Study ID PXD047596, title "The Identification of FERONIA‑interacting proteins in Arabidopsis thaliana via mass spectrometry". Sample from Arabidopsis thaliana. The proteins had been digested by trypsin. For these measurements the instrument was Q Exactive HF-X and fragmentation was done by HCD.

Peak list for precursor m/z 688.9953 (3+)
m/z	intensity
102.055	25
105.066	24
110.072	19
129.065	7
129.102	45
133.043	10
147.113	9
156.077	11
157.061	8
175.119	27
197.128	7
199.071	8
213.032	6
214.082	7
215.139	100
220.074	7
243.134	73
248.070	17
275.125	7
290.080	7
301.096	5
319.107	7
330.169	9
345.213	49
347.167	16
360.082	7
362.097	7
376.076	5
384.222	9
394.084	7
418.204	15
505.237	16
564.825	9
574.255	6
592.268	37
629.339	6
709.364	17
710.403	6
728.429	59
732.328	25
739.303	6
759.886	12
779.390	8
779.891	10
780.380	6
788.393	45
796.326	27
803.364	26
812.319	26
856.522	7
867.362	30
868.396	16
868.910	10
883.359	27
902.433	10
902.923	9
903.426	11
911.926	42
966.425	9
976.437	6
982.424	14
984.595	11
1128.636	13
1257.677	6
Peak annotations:
immonium E: 102.055
internal-GA: 129.065
y1-H2O: 129.102
immonium C(cam): 133.043
y1: 147.113
a2: 215.139
internal-SC(+57.02)-CO: 220.074
b2: 243.134
internal-SC(+57.02): 248.070
internal-C(+57.02)E: 290.080
internal-C(+57.02)GT-H2O: 301.096
internal-C(+57.02)GT: 319.107
b3: 330.169
y3: 345.213
internal-KPGT: 384.222
y12 2+: 564.825
y13 2+: 629.339
y14 2+: 709.364
y7: 728.429
y15 2+: 759.886
y16-H2O 2+: 779.390
y16-NH3 2+: 779.891
y16 2+: 788.393
y8: 856.522
y17 2+: 868.396
y18-H2O 2+: 902.923
y18-NH3 2+: 903.426
y18 2+: 911.926
y19 2+: 976.437
y10: 984.595
y12: 1128.636
y13: 1257.677
Top candidate: LESC(+57.02)GTC(+57.02)EGSGAKPGTKPTK
Assignment confidence: 99%
Alternative assignments: none found
Molecular formula: C83H141N25O32S2 | Monoisotopic mass: 2063.9616 Da | Explained intensity: 59% | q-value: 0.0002 | Observed mass: 2063.964 Da | Residues whose order the peaks leave open: G9-S10, G11-A12, P14-K17, P18-T19